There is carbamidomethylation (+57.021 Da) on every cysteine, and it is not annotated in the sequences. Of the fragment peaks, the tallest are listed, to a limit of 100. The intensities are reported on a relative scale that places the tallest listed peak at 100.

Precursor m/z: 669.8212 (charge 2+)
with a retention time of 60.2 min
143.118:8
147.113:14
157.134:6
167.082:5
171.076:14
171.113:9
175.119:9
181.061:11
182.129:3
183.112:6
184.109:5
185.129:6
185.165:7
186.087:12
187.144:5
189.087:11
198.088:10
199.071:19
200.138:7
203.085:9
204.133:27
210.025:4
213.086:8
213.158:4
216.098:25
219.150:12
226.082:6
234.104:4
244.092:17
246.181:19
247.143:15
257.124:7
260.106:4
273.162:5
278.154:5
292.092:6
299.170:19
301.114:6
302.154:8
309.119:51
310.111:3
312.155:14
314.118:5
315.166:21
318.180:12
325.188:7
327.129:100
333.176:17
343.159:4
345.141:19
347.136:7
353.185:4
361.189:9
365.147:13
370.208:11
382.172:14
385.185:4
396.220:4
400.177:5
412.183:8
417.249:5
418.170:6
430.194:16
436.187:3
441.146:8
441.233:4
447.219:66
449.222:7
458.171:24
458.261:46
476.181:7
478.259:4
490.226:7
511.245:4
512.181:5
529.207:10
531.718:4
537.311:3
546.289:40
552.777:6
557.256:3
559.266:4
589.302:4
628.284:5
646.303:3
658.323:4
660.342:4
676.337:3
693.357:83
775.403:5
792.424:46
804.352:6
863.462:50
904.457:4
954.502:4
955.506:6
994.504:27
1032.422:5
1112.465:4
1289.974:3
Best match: ESQMAVFVNEGK [very strong]
Formula: C57H91N15O20S
Precursor error: -0.5 ppm
Backbone bonds with an ion: 9 of 11
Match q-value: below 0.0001
Protein match: SPFH domain-containing protein (Rmet_3459, Q1LHP5)
Residues: 46-57
Species: Cupriavidus metallidurans
Precursor neutral mass: 1337.628 Da
Stretches of unproven order: E1-Q3
Peaks accounted for: 327.129 [b3-H2O]; 693.357 [y6]; 447.219 [y4]; 863.462 [y8]; 792.424 [y7]; 546.289 [y5]; 204.133 [y2]; 994.504 [y9]; 216.098 [internal-SQ]; 458.171 [b4-H2O]; 315.166 [y3-H2O]; 345.141 [b3]; 199.071 [b2-H2O]; 333.176 [y3]; 244.092 [internal-NE]; 430.194 [y4-NH3]; 247.143 [internal-VF]; 147.113 [y1]; 219.150 [internal-VF-CO]; 318.180 [internal-AVF]; 189.087 [a2]; 529.207 [b5-H2O]; 198.088 [internal-SQ-H2O]; 203.085 [internal-MA]; 361.189 [internal-FVN]; 171.113 [internal-AV]; 302.154 [internal-MAV]; 143.118 [internal-AV-CO]; 490.226 [internal-FVNE]; 347.136 [internal-SQM]; 476.181 [b4]; 449.222 [internal-MAVF]; 552.777 [y10-H2O^2+]; 301.114 [internal-NEG]; 226.082 [internal-NE-H2O]; 775.403 [y7-NH3]; 417.249 [internal-AVFV]; 343.159 [internal-VNE]; 260.106 [internal-QM]; 676.337 [y6-NH3]

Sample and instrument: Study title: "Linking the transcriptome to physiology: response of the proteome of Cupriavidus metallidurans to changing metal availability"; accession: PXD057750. Sample species: Cupriavidus metallidurans CH34. Experimental condition: medium: Tris-buffered mineral salt medium with sodium gluconate. Digestion protease: trypsin. Fragmentation: HCD; instrument: Orbitrap Exploris 480.